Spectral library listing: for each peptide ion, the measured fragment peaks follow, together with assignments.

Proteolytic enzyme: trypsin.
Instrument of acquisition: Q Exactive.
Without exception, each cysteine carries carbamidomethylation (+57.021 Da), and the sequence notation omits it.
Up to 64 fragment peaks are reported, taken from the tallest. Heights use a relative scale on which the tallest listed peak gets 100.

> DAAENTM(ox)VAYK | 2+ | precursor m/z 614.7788
102.055 | 8% imm. E; 110.071 | 8%; 115.086 | 17%; 129.102 | 46% y(1)-H2O; 130.086 | 16% y(1)-NH3
136.075 | 21% imm. Y; 143.082 | 9%; 147.112 | 36% y(1); 155.081 | 7%; 157.133 | 34%
159.076 | 77% a(2); 169.134 | 5%; 173.092 | 31%; 173.128 | 39%; 175.119 | 22%
185.129 | 27%; 187.071 | 100% b(2); 199.180 | 36%; 201.087 | 25%; 201.123 | 22%
213.086 | 7%; 216.097 | 14%; 254.149 | 17%; 258.107 | 30% b(3); 258.140 | 5%
268.164 | 6%; 272.132 | 5%; 310.175 | 29% y(2); 353.217 | 14%; 373.206 | 16%
381.212 | 35% y(3); 419.190 | 6%; 470.262 | 27%; 480.281 | 12% y(4); 533.238 | 6%
571.318 | 8%; 572.348 | 19%; 584.305 | 12%; 602.815 | 5%; 611.326 | 24%
611.830 | 43%; 664.367 | 6% y(6)-CH4SO; 666.843 | 7%; 667.345 | 21%; 676.348 | 8%
703.348 | 21%; 725.881 | 5%; 728.365 | 15% y(6); 778.406 | 19% y(7)-CH4SO; 811.929 | 14%
825.385 | 13% y(7)-NH3; 831.400 | 8%; 841.436 | 8%; 842.405 | 36% y(7); 907.447 | 18% y(8)-CH4SO
908.438 | 6%; 946.414 | 5%; 953.437 | 5% y(8)-H2O; 954.441 | 5% y(8)-H2O M+1; 971.436 | 15%
978.482 | 16% y(9)-CH4SO; 1003.453 | 69%; 1042.487 | 14% y(9); 1222.638 | 18%
How sure: 99%

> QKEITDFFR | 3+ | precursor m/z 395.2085
101.071 | 6% a(1); 102.056 | 5% imm. E; 116.071 | 3%; 120.081 | 73% b(2)-H2O 2+; 129.066 | 7%
129.102 | 44%; 158.092 | 7% y(1)-NH3; 171.076 | 4%; 171.113 | 5%; 175.119 | 45% y(1)
190.097 | 6%; 195.113 | 5%; 197.128 | 5% int. IT-H2O; 199.072 | 4% int. TD-H2O; 215.140 | 5% int. IT
217.082 | 7% int. TD; 218.632 | 4%; 222.123 | 13%; 227.144 | 13%; 227.636 | 16%
235.108 | 12% int. DF-CO; 235.132 | 7% y(3) 2+; 236.150 | 5%; 239.150 | 9% b(2)-H2O; 240.134 | 31% b(2)-NH3
255.158 | 4%; 263.103 | 5% int. DF; 267.150 | 6% int. FF-CO; 269.156 | 6%; 277.667 | 9%
278.164 | 6%; 283.153 | 5%; 292.158 | 11% b(5)-NH3 2+; 295.144 | 4% int. FF; 305.160 | 23% y(2)-NH3
317.668 | 39%; 322.187 | 72% y(2); 323.179 | 7%; 341.183 | 6%; 351.166 | 21%
368.191 | 7% b(3)-H2O; 369.176 | 33% b(3)-NH3; 386.204 | 19% b(3); 425.206 | 5%; 434.214 | 4%
436.228 | 11%; 442.230 | 6%; 452.220 | 10%; 454.265 | 14%; 464.252 | 4%
469.255 | 100% y(3); 482.260 | 16% b(4)-NH3; 499.290 | 2% b(4); 537.278 | 36%; 547.267 | 6%
565.297 | 4%; 566.270 | 9% y(4)-H2O; 567.255 | 8% y(4)-NH3; 584.282 | 85% y(4); 634.330 | 36%
667.320 | 7% y(5)-H2O; 685.330 | 30% y(5); 798.413 | 10% y(6); 927.458 | 7% y(7)
How sure: 99%